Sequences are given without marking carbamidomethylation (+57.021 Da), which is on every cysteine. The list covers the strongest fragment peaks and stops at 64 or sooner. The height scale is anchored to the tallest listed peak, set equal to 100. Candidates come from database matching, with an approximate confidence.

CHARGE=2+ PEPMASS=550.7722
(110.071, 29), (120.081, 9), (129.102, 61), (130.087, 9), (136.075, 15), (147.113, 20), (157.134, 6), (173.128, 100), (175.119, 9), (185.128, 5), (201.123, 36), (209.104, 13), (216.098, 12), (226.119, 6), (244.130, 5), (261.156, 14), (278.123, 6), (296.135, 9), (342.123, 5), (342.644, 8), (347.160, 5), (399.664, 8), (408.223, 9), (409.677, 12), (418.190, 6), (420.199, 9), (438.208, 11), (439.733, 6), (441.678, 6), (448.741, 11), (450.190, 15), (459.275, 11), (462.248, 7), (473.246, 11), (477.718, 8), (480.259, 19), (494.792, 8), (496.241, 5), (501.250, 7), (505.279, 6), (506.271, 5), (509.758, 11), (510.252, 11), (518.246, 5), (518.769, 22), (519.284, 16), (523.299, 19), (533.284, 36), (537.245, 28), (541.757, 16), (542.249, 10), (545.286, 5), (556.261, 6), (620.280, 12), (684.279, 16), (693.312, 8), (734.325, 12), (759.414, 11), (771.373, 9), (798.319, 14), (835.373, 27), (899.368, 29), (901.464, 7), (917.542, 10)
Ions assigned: 110.071 -> imm(H), 120.081 -> imm(F), 129.102 -> y1-H2O, 130.087 -> y1-NH3, 147.113 -> y1, 244.130 -> y2-NH3, 261.156 -> y2, 278.123 -> b3-CH4SO, 296.135 -> int(GHT), 342.123 -> b3, 347.160 -> b6++, 408.223 -> y3, 439.733 -> y7-H2O++, 448.741 -> y7++, 477.718 -> b8++, 518.769 -> precursor-CH4SO++, 541.757 -> precursor-H2O++, 542.249 -> precursor-NH3++, 545.286 -> y4, 556.261 -> b5, 693.312 -> b6, 759.414 -> y6
Likeliest peptide: M(+15.99)GHTLHFNK (0.90)
Modified residues: oxidation on M1; Elemental formula: C48H73N15O13S; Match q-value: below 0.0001; Observed mass: 1099.530 Da; Residues the ladder does not order: M1-G2, T4-L5
Further peaks fit a co-eluting peptide: SITNM(+15.99)GGTM(+15.99)R (2+, m/z 550.25): 175.119 -> y1, 201.123 -> b2, 537.245 -> y5, 684.279 -> y6, 798.319 -> y7, 899.368 -> y8

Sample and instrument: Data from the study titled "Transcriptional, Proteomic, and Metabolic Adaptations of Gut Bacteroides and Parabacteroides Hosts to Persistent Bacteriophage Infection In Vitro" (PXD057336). Protease used: trypsin. Note that the data were acquired on Orbitrap Exploris 480 with HCD fragmentation.